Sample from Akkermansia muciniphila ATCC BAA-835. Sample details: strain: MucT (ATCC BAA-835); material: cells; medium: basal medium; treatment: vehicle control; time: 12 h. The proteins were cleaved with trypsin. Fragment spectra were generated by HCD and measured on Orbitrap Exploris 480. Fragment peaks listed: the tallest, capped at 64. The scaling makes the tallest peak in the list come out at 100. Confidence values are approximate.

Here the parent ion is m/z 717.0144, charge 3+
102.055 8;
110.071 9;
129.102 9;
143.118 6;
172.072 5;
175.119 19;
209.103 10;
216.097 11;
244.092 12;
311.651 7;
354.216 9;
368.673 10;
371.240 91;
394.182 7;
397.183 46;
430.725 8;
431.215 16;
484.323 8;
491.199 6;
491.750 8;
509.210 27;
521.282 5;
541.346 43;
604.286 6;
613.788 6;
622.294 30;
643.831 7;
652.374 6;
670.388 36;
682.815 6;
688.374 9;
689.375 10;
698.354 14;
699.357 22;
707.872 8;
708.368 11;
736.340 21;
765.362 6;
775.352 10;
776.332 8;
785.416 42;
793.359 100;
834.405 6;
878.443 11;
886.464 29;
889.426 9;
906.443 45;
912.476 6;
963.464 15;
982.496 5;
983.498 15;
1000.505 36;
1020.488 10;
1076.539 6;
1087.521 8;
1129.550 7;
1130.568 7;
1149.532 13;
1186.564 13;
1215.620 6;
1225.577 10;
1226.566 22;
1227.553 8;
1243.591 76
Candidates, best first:
- HAGQDLNGIGGENTDEGLPVR (high)
Calculated mass: 2148.0196 Da | Intensity explained: 82% | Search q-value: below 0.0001 | Taxon: Akkermansia muciniphila | Order taken from the database: H1-A2, G3-Q4, P19-V20
Interpreted peaks:
102.055	Imm-E
110.071	Imm-H
172.072	int NG
175.119	y1
209.103	b2
216.097	int NT
244.092	int QD
311.651	b6^2
354.216	y3-NH3
368.673	b7^2
371.240	y3
394.182	b4
397.183	b8^2
484.323	y4
491.199	b5-H2O
491.750	y9-H2O^2
509.210	b5
541.346	y5
604.286	b6-H2O
613.788	y12-NH3^2
622.294	b6
652.374	y6-H2O
670.388	y6
682.815	b14^2
736.340	b7
765.362	a8
775.352	b8-H2O
776.332	b8-NH3
785.416	y7
793.359	b8
878.443	a9
886.464	y8
906.443	b9
963.464	b10
982.496	y9-H2O
1000.505	y9
1020.488	b11
1129.550	y10
1149.532	b12
1186.564	y11
1225.577	y12-H2O
1226.566	y12-NH3
1243.591	y12
Likely interfering peptide: SIREISPEAFQR/2 at m/z 716.88, with y4 521.282, y7 834.405, b8 912.476, y9 1076.539